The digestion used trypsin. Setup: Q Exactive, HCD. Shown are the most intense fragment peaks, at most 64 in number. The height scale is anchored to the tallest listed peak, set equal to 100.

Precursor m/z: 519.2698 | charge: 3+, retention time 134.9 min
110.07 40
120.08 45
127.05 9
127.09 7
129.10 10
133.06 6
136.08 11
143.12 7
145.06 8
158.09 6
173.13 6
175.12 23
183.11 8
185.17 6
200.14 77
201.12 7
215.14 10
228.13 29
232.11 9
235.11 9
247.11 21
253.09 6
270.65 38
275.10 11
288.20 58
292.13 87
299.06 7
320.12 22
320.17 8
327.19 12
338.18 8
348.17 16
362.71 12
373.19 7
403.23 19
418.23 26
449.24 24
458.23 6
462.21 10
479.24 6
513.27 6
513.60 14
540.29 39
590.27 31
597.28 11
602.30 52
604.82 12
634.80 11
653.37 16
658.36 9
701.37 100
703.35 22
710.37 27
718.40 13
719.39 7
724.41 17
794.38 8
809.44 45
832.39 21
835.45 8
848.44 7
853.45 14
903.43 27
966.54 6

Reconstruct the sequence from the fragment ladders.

For precursor m/z 519.2698 and charge 3+: neutral mass 1554.788 Da.

y-ion ladder, read starting at the C-terminus, from H2O plus a proton (19.018):
y1 175.12: +156.10 = R
y2 288.20: +113.08 = L/I
y3 403.23: +115.03 = D
y4 540.29: +137.06 = H
y5 653.37: +113.08 = L/I
y6 724.41: +71.04 = A
y7 853.45: +129.04 = E
y8 966.54: +113.09 = L/I
MH+ minus the last y ion: 589.25 = an unassigned stretch

In the b series, reading runs from the N-terminus and begins at a proton (1.007):
b(n) 348.17: +347.16 = an unassigned stretch
b(n) 462.21: +114.04 = N
b(n) 590.27: +128.06 = Q
b(n) 703.35: +113.08 = L/I
b(n) 832.39: +129.04 = E
b(n) 903.43: +71.04 = A

These singly charged ions give only part of the sequence: (347.16 Da)NQLEALHDLR. I and L are not distinguished.

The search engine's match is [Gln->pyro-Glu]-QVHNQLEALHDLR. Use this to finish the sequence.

347.16 Da is [Gln->pyro-Glu]-QVH, whose residues add up to 347.159.
Peptide mass: 1554.790 Da (calculated).

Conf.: 0.99
Peak labels: 175.12 -> y1; 288.20 -> y2; 403.23 -> y3; 540.29 -> y4; 270.65 -> y4++; 653.37 -> y5; 327.19 -> y5++; 724.41 -> y6; 362.71 -> y6++; 853.45 -> y7; 966.54 -> y8; 604.82 -> y10++; 449.24 -> y11+++; 348.17 -> b3; 462.21 -> b4; 590.27 -> b5; 703.35 -> b6; 832.39 -> b7; 903.43 -> b8; 634.80 -> b11++; 158.09 -> y1-NH3; 418.23 -> y7-H2O++; 183.11 -> a2; 320.17 -> a3; 513.27 -> p-H2O+++; 513.60 -> p-NH3+++; 253.09 -> internal HD; 479.24 -> internal VHNQ; 110.07 -> immonium H